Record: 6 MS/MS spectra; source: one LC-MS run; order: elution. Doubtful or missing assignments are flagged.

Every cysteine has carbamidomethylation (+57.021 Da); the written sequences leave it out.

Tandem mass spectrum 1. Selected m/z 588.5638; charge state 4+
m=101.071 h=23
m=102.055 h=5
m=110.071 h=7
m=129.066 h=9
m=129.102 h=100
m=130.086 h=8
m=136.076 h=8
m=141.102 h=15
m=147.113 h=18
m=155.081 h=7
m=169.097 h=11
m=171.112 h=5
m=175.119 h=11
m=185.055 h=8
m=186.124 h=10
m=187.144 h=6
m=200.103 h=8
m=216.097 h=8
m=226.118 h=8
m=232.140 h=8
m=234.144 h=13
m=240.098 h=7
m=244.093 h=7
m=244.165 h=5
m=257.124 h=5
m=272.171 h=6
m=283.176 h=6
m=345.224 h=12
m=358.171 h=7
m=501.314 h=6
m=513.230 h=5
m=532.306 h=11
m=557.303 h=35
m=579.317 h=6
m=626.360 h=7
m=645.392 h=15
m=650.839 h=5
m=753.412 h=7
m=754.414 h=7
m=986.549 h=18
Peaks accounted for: 147.113 (y1 +K); 234.144 (y2 +S); 986.549 (y9); 650.839 (y13^2+); 186.124 (b2 +GK); 626.360 (b6); 754.414 (b7 +Q); 129.102 (y1-H2O); 130.086 (y1-NH3); 169.097 (b2-NH3); 200.103 (GAA internal); 244.093 (AN[Deamidated]G internal); 101.071 (immonium Q); 102.055 (immonium E)
Peptide: GKQQLAQQPAN[Deamidated]GAAPLKEDAVSK as its M+1 isotope (very likely, 90%)

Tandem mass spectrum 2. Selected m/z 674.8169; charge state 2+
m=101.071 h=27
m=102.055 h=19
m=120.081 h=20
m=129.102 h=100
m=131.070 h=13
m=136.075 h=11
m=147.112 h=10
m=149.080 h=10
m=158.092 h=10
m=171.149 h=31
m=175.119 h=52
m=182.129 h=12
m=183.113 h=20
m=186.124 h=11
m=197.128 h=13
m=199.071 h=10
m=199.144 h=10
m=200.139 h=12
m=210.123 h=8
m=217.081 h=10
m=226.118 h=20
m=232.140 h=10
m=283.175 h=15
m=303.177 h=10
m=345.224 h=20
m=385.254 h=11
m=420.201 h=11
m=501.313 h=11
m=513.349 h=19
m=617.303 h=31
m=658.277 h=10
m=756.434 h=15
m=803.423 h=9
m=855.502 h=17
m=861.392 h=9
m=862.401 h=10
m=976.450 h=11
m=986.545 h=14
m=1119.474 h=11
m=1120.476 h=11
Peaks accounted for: 175.119 (y1 +R); 420.201 (y3 +MN); 862.401 (y7); 976.450 (y8 +N); 617.303 (y10^2+ +TR); 217.081 (b2 +N[Deamidated]T); 158.092 (y1-NH3); 199.071 (b2-H2O); 102.055 (immonium E)
Peptide: N[Deamidated]TRNEIAEMNR (near certain, 99%)

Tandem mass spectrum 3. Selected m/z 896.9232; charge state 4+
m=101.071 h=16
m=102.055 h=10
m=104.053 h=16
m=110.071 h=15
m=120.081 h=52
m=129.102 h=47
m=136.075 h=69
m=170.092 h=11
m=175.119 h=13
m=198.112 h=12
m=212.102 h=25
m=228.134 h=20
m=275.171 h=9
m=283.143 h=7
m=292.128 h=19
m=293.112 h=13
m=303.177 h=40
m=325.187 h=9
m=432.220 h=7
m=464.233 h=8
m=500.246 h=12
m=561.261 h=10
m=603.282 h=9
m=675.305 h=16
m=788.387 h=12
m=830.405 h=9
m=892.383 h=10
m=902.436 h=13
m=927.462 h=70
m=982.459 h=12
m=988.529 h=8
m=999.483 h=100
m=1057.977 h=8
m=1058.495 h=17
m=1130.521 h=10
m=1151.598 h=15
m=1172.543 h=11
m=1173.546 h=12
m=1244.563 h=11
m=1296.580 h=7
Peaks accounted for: 175.119 (y1 +R); 303.177 (y2 +Q); 432.220 (y3 +E); 561.261 (y4 +E); 675.305 (y5 +N); 788.387 (y6 +L); 902.436 (y7 +N); 999.483 (y8 +P); 500.246 (y8^2+); 1130.521 (y9 +M); 1244.563 (y10 +N); 1057.977 (b18^2+); 982.459 (y8-NH3); 212.102 (PN internal); 228.134 (LN internal); 293.112 (YE internal); 325.187 (PNL internal); 101.071 (immonium Q); 102.055 (immonium E); 104.053 (immonium M); 120.081 (immonium F); 136.075 (immonium Y)
Peptide: ADAQQN[Deamidated]KFNKDQQSAFYEILNMPNLNEEQR (long shot, 30%) / ADAQQNKFN[Deamidated]KDQQSAFYEILNMPNLNEEQR (long shot, 25%) / ADAQQNKFNKDQQSAFYEILNMPNLNEEQR as its M+1 isotope (long shot, 5%) / ADAQQNKFNKDQQ[Deamidated]SAFYEILNMPNLNEEQR (long shot, 5%)

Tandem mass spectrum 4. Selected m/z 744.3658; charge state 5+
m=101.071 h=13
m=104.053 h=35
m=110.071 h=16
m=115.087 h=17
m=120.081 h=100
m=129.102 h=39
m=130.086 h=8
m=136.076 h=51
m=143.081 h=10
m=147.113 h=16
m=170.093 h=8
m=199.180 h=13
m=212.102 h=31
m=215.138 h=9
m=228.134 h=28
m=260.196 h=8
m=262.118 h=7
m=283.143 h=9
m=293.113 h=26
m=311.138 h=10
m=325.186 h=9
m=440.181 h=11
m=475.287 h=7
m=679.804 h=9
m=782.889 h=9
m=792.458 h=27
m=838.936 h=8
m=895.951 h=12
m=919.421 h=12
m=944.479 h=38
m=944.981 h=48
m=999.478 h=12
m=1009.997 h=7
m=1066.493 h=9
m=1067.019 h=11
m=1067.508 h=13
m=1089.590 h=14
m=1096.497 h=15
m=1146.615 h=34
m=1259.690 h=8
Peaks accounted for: 147.113 (y1 +K); 260.196 (y2 +L); 475.287 (y4 +QS); 792.458 (y7 +GFI); 838.936 (y14^2+); 895.951 (y15^2+ +N); 944.479 (y16^2+ +P); 1009.997 (y17^2+ +M); 1067.019 (y18^2+ +N); 262.118 (b2 +FN); 919.421 (b8); 1066.493 (b9 +F); 679.804 (b11^2+ +YE); 129.102 (y1-H2O); 130.086 (y1-NH3); 212.102 (PN internal); 228.134 (LN internal); 283.143 (FY-CO internal); 293.113 (YE internal); 311.138 (FY internal); 325.186 (PNL internal); 440.181 (FYE internal); 101.071 (immonium Q); 104.053 (immonium M); 120.081 (immonium F); 136.076 (immonium Y); 944.981 (y16^2+ isotope)
Peptide: FNKDQQSAFYEILNMPNLNEEQRN[Deamidated]GFIQSLK as its M+1 isotope (likely, 80%)

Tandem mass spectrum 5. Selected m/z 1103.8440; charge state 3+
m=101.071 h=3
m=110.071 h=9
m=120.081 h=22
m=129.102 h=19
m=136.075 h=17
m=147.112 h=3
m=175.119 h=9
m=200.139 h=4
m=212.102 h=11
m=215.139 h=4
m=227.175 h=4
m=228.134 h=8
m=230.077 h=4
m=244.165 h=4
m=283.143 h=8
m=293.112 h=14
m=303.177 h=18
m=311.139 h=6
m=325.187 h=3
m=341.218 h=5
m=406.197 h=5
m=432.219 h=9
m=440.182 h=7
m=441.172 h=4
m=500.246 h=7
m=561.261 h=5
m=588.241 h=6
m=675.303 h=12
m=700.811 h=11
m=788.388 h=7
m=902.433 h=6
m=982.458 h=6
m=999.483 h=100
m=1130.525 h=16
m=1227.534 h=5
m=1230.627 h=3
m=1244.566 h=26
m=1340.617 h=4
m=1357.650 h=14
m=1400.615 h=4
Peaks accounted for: 175.119 (y1 +R); 303.177 (y2 +Q); 432.219 (y3 +E); 561.261 (y4 +E); 675.303 (y5 +N); 788.388 (y6 +L); 902.433 (y7 +N); 999.483 (y8 +P); 500.246 (y8^2+); 1130.525 (y9 +M); 1244.566 (y10 +N); 1357.650 (y11 +L); 441.172 (b4); 588.241 (b5 +F); 1400.615 (b12); 700.811 (b12^2+); 982.458 (y8-NH3); 1227.534 (y10-NH3); 1340.617 (y11-NH3); 200.139 (LN-CO internal); 212.102 (PN internal); 227.175 (IL internal); 228.134 (LN internal); 230.077 (DN internal); 283.143 (FY-CO internal); 293.112 (YE internal); 311.139 (FY internal); 325.187 (PNL internal); 341.218 (ILN internal); 406.197 (YEI internal); 440.182 (FYE internal); 101.071 (immonium Q); 120.081 (immonium F); 136.075 (immonium Y)
Peptide: [Delta:H(2)C(2)]-ADNNFNKEQQNAFYEILNMPNLNEEQR (very likely, 85%)

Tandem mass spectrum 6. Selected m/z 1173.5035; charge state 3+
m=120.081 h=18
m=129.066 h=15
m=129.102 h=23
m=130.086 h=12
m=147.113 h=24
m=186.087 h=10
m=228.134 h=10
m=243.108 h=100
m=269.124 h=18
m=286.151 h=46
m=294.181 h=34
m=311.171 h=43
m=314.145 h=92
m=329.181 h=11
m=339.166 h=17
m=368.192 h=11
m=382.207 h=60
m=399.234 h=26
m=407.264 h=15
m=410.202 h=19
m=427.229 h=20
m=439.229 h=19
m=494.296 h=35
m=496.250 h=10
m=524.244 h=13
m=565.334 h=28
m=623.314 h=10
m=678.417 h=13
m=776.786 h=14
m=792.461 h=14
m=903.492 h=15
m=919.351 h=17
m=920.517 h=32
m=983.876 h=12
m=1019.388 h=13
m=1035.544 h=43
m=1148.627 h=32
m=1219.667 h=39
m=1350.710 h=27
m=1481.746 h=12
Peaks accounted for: 147.113 (y1 +K); 294.181 (y2 +F); 407.264 (y3 +L); 494.296 (y4 +S); 565.334 (y5 +A); 678.417 (y6 +L); 792.461 (y7 +N); 920.517 (y8 +Q); 1035.544 (y9 +D); 1148.627 (y10 +L); 1219.667 (y11 +A); 1350.710 (y12 +M); 1481.746 (y13 +M); 129.066 (b2 +AG); 243.108 (b3 +N); 314.145 (b4 +A); 427.229 (b5 +L); 129.102 (y1-H2O); 130.086 (y1-NH3); 903.492 (y8-NH3); 410.202 (b5-NH3); 524.244 (b7-NH3); 623.314 (b8-NH3); 286.151 (a4); 399.234 (a5); 186.087 (NA internal); 228.134 (NL internal); 120.081 (immonium F)
Peptide: AGNALGGVDNEEEEELGDEAMMALDQNLASLFK + a calcium ion in place of two protons (+37.947 Da) (site open) (very likely, 90%)

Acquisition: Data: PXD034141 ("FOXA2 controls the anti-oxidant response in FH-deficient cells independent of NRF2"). Species sampled: Mus musculus. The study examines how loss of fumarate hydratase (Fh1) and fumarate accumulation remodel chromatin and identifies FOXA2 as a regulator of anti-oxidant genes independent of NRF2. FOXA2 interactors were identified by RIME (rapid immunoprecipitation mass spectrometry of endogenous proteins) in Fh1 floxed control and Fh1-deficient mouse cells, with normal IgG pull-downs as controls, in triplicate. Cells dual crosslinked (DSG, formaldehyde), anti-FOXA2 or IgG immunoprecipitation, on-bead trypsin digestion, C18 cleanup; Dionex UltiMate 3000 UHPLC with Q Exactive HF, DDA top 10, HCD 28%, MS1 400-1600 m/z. Sample details: strain: Fh1-/- clone 1 cell line; material: cells; genotype: Fh1 knockout; time: 48 hours culture; extract: RIME immunoprecipitation, on-bead tryptic digest. The digest was prepared with trypsin. Peptides were fragmented with HCD and the spectra were recorded on Q Exactive HF.